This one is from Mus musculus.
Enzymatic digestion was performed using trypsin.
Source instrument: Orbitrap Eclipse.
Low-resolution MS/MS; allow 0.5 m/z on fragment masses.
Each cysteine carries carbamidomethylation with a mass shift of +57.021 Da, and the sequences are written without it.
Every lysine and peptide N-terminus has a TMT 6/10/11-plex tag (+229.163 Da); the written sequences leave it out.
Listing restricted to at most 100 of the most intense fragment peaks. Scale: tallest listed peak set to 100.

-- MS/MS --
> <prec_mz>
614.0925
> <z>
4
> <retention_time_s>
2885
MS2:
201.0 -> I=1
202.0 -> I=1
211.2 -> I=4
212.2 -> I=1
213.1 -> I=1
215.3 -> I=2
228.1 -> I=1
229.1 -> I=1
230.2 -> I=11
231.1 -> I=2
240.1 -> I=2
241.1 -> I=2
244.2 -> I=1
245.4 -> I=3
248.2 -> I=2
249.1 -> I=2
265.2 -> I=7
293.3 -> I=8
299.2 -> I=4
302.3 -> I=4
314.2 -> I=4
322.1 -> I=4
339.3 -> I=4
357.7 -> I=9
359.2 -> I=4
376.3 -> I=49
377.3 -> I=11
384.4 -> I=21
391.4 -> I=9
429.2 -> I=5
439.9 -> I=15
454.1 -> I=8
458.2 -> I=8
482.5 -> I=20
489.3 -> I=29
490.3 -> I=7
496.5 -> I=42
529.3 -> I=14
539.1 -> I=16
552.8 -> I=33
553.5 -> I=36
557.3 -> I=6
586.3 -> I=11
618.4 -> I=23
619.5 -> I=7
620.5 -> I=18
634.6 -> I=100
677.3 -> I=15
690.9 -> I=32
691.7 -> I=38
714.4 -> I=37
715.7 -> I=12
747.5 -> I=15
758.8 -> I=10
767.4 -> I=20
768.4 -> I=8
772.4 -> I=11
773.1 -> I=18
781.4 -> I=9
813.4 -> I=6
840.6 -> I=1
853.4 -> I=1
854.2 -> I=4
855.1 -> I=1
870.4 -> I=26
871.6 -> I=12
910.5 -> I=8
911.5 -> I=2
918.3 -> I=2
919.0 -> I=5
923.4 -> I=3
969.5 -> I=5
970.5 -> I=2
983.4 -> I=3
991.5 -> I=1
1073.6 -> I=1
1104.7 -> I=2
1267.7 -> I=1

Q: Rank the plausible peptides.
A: REEHPLLYLYYEELK - confident

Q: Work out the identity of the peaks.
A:
376.3  y1
489.3  y2
245.4  y2^2
618.4  y3
747.5  y4
910.5  y5
781.4  b4
391.4  b4^2
439.9  b5^2
496.5  b6^2
1104.7  b7
552.8  b7^2
1267.7  b8
634.6  b8^2
690.9  b9^2
772.4  b10^2
854.2  b11^2
918.3  b12^2
359.2  y1-NH3
377.3  y1+i
490.3  y2+i
619.5  y3+i
911.5  y5+i